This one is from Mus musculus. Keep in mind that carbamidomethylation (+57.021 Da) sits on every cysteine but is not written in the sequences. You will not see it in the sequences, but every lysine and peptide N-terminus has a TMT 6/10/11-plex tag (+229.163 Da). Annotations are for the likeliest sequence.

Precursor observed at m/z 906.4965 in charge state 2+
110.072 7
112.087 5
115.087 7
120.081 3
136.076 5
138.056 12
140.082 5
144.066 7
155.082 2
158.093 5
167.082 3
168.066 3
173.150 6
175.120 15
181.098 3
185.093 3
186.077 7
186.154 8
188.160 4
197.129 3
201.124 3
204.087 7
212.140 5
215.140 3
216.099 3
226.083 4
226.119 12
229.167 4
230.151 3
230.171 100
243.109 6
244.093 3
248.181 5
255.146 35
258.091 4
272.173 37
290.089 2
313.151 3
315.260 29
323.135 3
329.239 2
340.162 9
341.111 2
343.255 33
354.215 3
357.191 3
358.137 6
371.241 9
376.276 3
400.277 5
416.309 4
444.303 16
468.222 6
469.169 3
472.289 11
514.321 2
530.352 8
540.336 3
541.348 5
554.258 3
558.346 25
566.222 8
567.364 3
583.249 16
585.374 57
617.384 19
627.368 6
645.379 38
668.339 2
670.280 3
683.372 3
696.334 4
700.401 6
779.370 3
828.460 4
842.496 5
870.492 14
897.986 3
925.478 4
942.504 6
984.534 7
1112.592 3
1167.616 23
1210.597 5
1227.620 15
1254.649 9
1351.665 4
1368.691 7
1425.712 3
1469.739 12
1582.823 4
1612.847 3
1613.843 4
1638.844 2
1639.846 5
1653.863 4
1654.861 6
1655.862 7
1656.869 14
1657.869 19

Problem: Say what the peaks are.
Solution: 112.087 [immonium R-NH3], 158.093 [y1-NH3], 167.082 [SP-H2O internal], 175.120 [y1], 185.093 [SP internal], 197.129 [VP internal], 201.124 [TV internal], 215.140 [IT internal], 216.099 [TN internal], 226.119 [PQ internal], 230.171 [tag ion], 243.109 [QN internal], 244.093 [QN[Deamidated] internal], 255.146 [y2-NH3], 272.173 [y2], 313.151 [SPQ internal], 315.260 [a1], 340.162 [PQN internal], 343.255 [b1], 354.215 [y3-NH3], 358.137 [NQN[Deamidated] internal], 371.241 [y3], 416.309 [a2], 444.303 [b2], 468.222 [PQNQ internal], 472.289 [y4], 530.352 [a3], 540.336 [b3-H2O], 558.346 [b3], 567.364 [y5-H2O], 583.249 [PQNQN[Deamidated] internal], 585.374 [y5], 617.384 [a4], 627.368 [b4-H2O], 645.379 [b4], 683.372 [y6-NH3], 696.334 [PQNQN[Deamidated]I internal], 700.401 [y6], 828.460 [y7], 842.496 [a6], 870.492 [b6], 897.986 [prec-NH3++], 925.478 [y8-NH3], 942.504 [y8], 984.534 [b7], 1112.592 [b8], 1167.616 [y10], 1210.597 [b9-NH3], 1227.620 [b9], 1254.649 [y11], 1351.665 [y12-NH3], 1368.691 [y12], 1469.739 [y13]

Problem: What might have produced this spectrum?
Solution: LTNSPQNQN[Deamidated]ITVPR (confidence 99%)